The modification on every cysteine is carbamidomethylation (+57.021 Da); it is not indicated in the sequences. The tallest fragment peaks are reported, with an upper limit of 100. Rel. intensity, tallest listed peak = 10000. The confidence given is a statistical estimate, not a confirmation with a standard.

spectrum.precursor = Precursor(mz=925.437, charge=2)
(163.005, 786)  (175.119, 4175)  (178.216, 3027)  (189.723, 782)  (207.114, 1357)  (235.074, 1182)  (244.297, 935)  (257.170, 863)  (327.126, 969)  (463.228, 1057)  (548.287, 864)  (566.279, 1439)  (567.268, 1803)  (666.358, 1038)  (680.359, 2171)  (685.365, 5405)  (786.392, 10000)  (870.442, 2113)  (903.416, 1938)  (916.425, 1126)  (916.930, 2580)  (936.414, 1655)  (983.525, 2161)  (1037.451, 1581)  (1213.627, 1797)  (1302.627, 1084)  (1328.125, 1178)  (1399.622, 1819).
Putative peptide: YDSDRTELGFTNYIR 99%
Modified residues: none; Share of listed intensity explained: 61%; Bonds covered: 9 of 14; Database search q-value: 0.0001; Protein's organism: Homo sapiens; Precursor neutral mass: 1848.859 Da
Explained peaks: {"175.119": "y1", "666.358": "y5", "870.442": "y7", "983.525": "y8", "1213.627": "y10", "685.365": "y11^2", "786.392": "y13^2", "1037.451": "b9", "1399.622": "b12", "548.287": "y4-17", "916.425": "prec-18^2", "916.930": "prec-17^2"}

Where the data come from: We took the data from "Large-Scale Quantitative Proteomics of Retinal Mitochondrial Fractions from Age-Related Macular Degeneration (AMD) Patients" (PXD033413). The sample was prepared from Homo sapiens. Recorded for this sample: material: retinal pigment epithelium, organelle-enriched fraction; clinical group: early AMD (Minnesota Grading System stage 2). Cleaved with trypsin. The peptides were measured on Orbitrap Fusion Lumos.